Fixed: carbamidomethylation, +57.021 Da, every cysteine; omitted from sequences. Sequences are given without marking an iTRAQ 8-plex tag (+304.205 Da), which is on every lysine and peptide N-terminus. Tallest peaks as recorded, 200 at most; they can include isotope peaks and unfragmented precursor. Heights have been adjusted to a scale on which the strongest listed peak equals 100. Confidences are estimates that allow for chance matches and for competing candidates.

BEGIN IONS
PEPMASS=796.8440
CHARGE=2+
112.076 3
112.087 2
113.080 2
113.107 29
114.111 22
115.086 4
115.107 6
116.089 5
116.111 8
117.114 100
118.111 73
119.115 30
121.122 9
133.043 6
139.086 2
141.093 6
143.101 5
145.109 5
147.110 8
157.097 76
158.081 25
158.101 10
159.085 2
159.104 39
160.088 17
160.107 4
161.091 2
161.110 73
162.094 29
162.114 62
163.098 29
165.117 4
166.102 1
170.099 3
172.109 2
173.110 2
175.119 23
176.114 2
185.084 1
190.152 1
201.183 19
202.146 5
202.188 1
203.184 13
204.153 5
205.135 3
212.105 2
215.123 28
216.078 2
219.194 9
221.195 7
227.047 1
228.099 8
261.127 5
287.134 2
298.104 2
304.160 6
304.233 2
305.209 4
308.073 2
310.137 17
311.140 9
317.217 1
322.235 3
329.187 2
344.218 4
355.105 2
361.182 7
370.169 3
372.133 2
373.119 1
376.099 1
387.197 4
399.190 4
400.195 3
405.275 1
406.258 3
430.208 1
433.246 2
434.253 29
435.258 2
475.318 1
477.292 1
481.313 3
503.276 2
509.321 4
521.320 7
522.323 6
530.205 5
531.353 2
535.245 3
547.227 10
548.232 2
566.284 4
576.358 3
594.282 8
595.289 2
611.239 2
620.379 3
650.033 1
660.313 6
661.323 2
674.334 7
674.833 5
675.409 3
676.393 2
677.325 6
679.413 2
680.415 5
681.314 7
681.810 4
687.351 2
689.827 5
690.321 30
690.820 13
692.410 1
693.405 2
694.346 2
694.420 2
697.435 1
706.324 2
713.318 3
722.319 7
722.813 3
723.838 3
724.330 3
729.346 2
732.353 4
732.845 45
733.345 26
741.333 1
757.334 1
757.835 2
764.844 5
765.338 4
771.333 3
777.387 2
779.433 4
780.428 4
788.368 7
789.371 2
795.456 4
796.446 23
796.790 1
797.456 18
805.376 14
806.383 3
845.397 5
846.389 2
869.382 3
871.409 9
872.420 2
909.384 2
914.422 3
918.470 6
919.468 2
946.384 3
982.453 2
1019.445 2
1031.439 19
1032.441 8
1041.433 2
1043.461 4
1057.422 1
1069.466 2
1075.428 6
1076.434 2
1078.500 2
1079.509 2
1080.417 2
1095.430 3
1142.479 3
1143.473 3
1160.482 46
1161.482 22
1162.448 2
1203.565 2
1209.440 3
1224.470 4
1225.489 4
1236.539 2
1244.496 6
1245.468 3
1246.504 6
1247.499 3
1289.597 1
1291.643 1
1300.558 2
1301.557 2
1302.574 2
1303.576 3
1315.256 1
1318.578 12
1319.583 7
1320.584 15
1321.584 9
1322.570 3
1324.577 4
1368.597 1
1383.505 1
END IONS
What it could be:
  ECM[+15.9949]QICM[+15.9949]ER 0.90
Modified residues: oxidation on M3 and oxidation on M7
Elemental formula: C54[13C]7H105N18[15N]O22S4
Error: -2.2 ppm
Matched intensity: 27%
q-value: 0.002
Source protein: 40S ribosomal protein S4 (PHATRDRAFT_17324, B7FNY3)
Species: Phaeodactylum tricornutum
Measured neutral mass: 1591.673 Da
Explained peaks: 117.114: tag reporter, 118.111: tag reporter, 119.115: tag reporter, 113.107: tag reporter, 434.253: b1, 175.119: y1, 114.111: tag reporter, 805.376: b4-64, 547.227: y4-64, 121.122: tag reporter, 594.282: b2, 116.111: tag reporter, 788.368: y6-64, 660.313: y5-64, 115.107: tag reporter, 304.160: y2, 133.043: imm C(cam), 764.844: precursor-64(2+), 387.197: y3-64, 566.284: a2, 305.209: whole tag, 1095.430: y8-64, 713.318: a3, 806.383: b4-64 M+1, 869.382: b4, 1143.473: b6 M+1, 406.258: a1, 1142.479: b6, 287.134: y2-17, 435.258: b1 M+1, 982.453: b5, 112.087: imm R-17, 789.371: y6-64 M+1, 595.289: b2 M+1, 548.232: y4-64 M+1

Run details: Sample source (organism): Phaeodactylum tricornutum. Experimental condition: material: cells. Proteolysis: trypsin. Tandem mass spectra were obtained on LTQ Orbitrap Velos.